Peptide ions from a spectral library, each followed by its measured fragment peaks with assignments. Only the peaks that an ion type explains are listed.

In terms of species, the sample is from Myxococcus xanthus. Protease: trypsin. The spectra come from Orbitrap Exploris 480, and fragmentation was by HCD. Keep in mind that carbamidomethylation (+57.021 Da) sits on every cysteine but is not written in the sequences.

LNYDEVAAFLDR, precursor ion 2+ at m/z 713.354
250.118 114 int(NY-28)
278.113 106 int(NY)
393.138 73 int(NYD)
403.233 95 y3
506.233 113 b4
550.302 159 y4
621.335 365 y5
692.373 999 y6
791.443 449 y7
920.479 479 y8
1035.508 712 y9
1198.571 862 y10
Probability: 0.99

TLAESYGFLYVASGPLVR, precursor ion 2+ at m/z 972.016
270.110 62 int(AES-18)
286.177 264 b3
288.121 74 int(AES)
415.217 94 b4
484.239 78 b5-18
484.326 122 y4
502.250 60 b5
541.352 277 y5
628.378 358 y6
647.299 100 b6-18
699.414 749 y7
704.325 82 b7-18
722.342 127 b7
798.485 533 y8
851.394 173 b8-18
869.413 98 b8
961.544 999 y9
963.505 112 precursor-17^2+
964.476 154 b9-18
1074.629 648 y10
1145.550 75 b10
1221.707 325 y11
1278.722 977 y12
1441.777 438 y13
1528.817 408 y14
1529.817 480 y14 isotope
1657.859 112 y15
1658.848 130 y15 isotope
1728.906 196 y16
Probability: 0.99

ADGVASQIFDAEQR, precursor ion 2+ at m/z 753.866
272.124 68 int(DGV)
287.135 63 int(ASQ)
303.177 150 y2
315.167 326 a4
325.152 74 b4-18
329.184 61 int(SQI)
343.162 283 b4
400.222 64 int(ASQI)
414.199 144 b5
432.216 91 y3
503.257 263 y4
618.284 285 y5
742.372 81 b8
765.352 826 y6
878.435 618 y7
988.480 88 y8-18
989.472 102 y8-17
1006.495 336 y8
1093.533 999 y9
1146.557 86 y10-18
1147.552 100 y10-18 isotope
1164.564 980 y10
Probability: 0.99